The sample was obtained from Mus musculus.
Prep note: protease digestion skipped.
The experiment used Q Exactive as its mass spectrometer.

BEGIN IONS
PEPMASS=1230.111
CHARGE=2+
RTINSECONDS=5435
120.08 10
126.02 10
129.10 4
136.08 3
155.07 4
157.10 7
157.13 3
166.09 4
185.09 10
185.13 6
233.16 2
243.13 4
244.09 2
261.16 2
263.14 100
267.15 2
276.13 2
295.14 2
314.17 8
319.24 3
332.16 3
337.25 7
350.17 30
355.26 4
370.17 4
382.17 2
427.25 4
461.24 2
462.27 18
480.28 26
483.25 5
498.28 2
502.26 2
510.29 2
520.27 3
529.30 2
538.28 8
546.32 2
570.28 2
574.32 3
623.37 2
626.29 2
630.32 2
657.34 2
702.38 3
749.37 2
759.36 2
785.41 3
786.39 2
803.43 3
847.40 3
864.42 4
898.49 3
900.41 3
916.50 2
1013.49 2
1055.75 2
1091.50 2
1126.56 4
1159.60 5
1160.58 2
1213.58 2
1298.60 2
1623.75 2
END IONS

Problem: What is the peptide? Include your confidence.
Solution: ALELFQTLNESSPTGNIFFSPF (almost certain, 99%)

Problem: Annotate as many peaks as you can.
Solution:
  166.09 y(1)
  263.14 y(2)
  350.17 y(3)
  1126.56 y(10)
  1213.58 y(11)
  185.13 b(2)
  314.17 b(3)
  427.25 b(4)
  574.32 b(5)
  702.38 b(6)
  803.43 b(7)
  916.50 b(8)
  1159.60 b(10)
  332.16 y(3)-H2O
  626.29 y(5)-H2O
  785.41 b(7)-H2O
  898.49 b(8)-H2O
  157.13 a(2)
  546.32 a(5)
  157.10 int(SP-CO)
  185.09 int(SP)
  233.16 int(LF-CO)
  243.13 int(LE)
  244.09 int(NE)
  261.16 int(LF)
  267.15 int(FF-CO)
  276.13 int(FQ)
  295.14 int(FF)
  370.17 int(PTGN)
  382.17 int(FFS)
  483.25 int(PTGNI)
  630.32 int(PTGNIF)
  120.08 F immonium

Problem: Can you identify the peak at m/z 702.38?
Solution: m/z 702.38 is labelled b(6), which refers to the first 6 residues (ALELFQ), charge 1+.

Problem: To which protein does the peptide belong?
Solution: Leukocyte elastase inhibitor A (Serpinb1a, Q9D154), residues 12 to 33.